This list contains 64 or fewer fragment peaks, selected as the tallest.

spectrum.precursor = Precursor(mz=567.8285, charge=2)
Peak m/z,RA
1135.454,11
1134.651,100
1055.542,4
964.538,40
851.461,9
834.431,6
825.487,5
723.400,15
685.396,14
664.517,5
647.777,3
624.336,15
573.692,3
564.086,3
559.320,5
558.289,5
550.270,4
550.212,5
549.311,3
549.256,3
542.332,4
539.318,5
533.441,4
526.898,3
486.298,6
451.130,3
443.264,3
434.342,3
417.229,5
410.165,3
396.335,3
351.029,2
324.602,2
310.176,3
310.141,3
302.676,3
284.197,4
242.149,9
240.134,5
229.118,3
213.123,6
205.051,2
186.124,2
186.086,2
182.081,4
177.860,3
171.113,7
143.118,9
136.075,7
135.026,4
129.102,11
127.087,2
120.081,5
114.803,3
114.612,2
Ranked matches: {"AVIQVGKEKY": 0.99}
Modified residues: none
Molecular formula: C52H87N13O15
Precursor error: -1.8 ppm
Intensity explained: 59%
Backbone bonds with an ion: 6 of 9
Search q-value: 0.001
From protein: Rab11 family-interacting protein 1 (RAB11FIP1, Q6WKZ4)
Protein's organism: Homo sapiens
Precursor neutral mass: 1133.642 Da
Order not fixed by the main ion series: A1-V2, G6-E8
Fragment matches:
p 1134.651
y8 964.538
y6 723.400
y5 624.336
y7 851.461
a2 143.118
imm Y 136.075
b2 171.113
y7-NH3 834.431
p-NH3^2 559.320
y7-H2O^2 417.229
b8 825.487
b3 284.197
y1 182.081
int GKEK 443.264
y2 310.176

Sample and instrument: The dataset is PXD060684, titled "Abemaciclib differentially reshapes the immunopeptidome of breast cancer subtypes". Source species: Homo sapiens. The study examines how the CDK4/6 inhibitor abemaciclib remodels the MHC class I immunopeptidome of breast cancer cells. This dataset covers HR+ CAMA-1 cells treated with abemaciclib or DMSO vehicle, with MHC-I associated peptides analysed by label-free LC-MS/MS. The peptides were analyzed without enzymatic digestion. The instrument in this experiment was LTQ FT.